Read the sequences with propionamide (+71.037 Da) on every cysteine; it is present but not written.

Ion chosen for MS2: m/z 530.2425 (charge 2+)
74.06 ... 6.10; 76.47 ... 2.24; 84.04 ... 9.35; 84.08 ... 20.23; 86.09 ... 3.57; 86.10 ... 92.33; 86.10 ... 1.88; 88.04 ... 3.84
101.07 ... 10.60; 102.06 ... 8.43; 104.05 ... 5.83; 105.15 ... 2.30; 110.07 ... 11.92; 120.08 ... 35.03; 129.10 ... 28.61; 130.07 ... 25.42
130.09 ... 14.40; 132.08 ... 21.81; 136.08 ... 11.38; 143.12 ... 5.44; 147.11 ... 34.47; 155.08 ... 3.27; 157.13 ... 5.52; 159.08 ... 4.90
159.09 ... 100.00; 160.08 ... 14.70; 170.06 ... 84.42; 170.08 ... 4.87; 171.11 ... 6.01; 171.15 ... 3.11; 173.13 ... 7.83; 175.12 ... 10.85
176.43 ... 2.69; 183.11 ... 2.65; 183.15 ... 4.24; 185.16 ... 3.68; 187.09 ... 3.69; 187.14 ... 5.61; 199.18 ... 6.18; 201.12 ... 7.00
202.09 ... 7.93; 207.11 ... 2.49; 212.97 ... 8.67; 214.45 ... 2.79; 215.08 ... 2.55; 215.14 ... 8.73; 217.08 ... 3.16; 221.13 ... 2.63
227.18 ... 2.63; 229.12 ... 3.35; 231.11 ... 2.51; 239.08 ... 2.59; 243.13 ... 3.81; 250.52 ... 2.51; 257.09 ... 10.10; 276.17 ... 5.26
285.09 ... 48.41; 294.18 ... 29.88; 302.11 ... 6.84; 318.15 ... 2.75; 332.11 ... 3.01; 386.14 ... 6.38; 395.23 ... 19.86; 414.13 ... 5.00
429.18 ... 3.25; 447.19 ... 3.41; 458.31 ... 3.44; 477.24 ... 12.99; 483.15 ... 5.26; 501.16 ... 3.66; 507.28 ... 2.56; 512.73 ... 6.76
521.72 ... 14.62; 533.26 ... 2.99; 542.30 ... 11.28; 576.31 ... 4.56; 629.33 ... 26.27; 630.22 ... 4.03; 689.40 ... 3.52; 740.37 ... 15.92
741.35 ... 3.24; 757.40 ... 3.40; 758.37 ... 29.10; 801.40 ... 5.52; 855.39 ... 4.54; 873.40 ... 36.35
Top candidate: WDESFTFK
Chance of being right: 0.99
Other candidates: none in contention
Chemical formula: C51H66N10O15 | Explained intensity: 44% | Bonds covered: 7 of 7 | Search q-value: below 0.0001 | Protein: Protein kinase C alpha type (PRKCA, P04409) | Taxon: Bos taurus | Precursor neutral mass: 1058.470 Da
Ion assignments: y1 at 147.11, y2 at 294.18, y3 at 395.23, y4 at 542.30, y5 at 629.33, y6 at 758.37, y7 at 873.40, b2 at 302.11, y1-H2O at 129.10, y1-NH3 at 130.09, y6-H2O at 740.37, y6-NH3 at 741.35, y7-H2O at 855.39, precursor-NH3++ at 521.72, int. DES at 332.11, imm(T) at 74.06, imm(E-H2O) at 84.04, imm(K-NH3) at 84.08, imm(D) at 88.04, imm(E) at 102.06, imm(F) at 120.08, imm(W) at 159.09

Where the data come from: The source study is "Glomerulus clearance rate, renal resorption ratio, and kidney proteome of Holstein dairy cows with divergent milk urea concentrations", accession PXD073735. Species sampled: Bos taurus. Experimental condition: strain: German Holstein; material: kidney cortex and medulla; medium: total mixed ration, 15% crude protein. Proteolysis: trypsin. Instrument: Q Exactive HF.